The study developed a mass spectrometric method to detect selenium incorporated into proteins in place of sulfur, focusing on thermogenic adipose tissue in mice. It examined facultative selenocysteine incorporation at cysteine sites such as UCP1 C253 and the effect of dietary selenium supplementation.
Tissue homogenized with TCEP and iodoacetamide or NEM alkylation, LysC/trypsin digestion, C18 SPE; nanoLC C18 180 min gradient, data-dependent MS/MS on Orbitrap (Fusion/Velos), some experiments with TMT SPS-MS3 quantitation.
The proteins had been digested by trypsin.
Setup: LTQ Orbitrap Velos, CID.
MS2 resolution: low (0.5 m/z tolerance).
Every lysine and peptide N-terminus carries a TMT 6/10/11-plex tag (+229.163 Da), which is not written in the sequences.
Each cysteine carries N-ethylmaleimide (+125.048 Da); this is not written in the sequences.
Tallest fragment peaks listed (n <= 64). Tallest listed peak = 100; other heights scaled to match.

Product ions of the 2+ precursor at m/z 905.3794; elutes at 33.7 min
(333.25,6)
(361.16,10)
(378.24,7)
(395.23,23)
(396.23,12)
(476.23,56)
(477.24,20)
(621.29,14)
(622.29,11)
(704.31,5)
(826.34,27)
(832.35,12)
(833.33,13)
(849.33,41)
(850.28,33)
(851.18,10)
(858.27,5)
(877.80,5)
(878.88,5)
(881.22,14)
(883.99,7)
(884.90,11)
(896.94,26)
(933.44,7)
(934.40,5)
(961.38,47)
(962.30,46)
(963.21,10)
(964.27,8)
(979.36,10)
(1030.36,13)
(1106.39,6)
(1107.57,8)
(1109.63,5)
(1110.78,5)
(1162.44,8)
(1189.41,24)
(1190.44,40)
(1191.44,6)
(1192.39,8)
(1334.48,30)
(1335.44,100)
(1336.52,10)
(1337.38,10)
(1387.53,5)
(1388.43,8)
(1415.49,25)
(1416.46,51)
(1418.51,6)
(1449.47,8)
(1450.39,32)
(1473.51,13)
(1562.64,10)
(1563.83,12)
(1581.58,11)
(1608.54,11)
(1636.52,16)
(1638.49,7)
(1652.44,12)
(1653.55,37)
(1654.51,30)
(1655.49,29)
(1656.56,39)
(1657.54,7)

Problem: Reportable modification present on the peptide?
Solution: No, nothing to report.

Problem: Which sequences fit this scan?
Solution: MDCQECPEGYR [firm, 99%]

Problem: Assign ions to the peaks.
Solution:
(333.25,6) a1
(361.16,10) b1
(378.24,7) y3-NH3
(395.23,23) y3
(396.23,12) ?
(476.23,56) b2
(477.24,20) b2 13C
(621.29,14) y5
(622.29,11) ?
(704.31,5) b3
(826.34,27) ?
(832.35,12) b4
(833.33,13) ?
(849.33,41) y6
(850.28,33) ?
(851.18,10) ?
(858.27,5) ?
(877.80,5) ?
(878.88,5) ?
(881.22,14) ?
(883.99,7) ?
(884.90,11) ?
(896.94,26) ?
(933.44,7) a5
(934.40,5) ?
(961.38,47) b5
(962.30,46) ?
(963.21,10) ?
(964.27,8) ?
(979.36,10) ?
(1030.36,13) ?
(1106.39,6) y8
(1107.57,8) ?
(1109.63,5) ?
(1110.78,5) ?
(1162.44,8) ?
(1189.41,24) b6
(1190.44,40) ?
(1191.44,6) ?
(1192.39,8) ?
(1334.48,30) y9
(1335.44,100) ?
(1336.52,10) ?
(1337.38,10) ?
(1387.53,5) a8
(1388.43,8) ?
(1415.49,25) b8
(1416.46,51) ?
(1418.51,6) ?
(1449.47,8) y10
(1450.39,32) ?
(1473.51,13) ?
(1562.64,10) ?
(1563.83,12) ?
(1581.58,11) ?
(1608.54,11) ?
(1636.52,16) ?
(1638.49,7) ?
(1652.44,12) ?
(1653.55,37) ?
(1654.51,30) ?
(1655.49,29) ?
(1656.56,39) ?
(1657.54,7) ?

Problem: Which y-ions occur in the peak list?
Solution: y3, y5, y6, y8, y9 and y10.

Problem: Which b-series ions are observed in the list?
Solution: b1, b2, b3, b4, b5, b6 and b8.

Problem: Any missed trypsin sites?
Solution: No, none.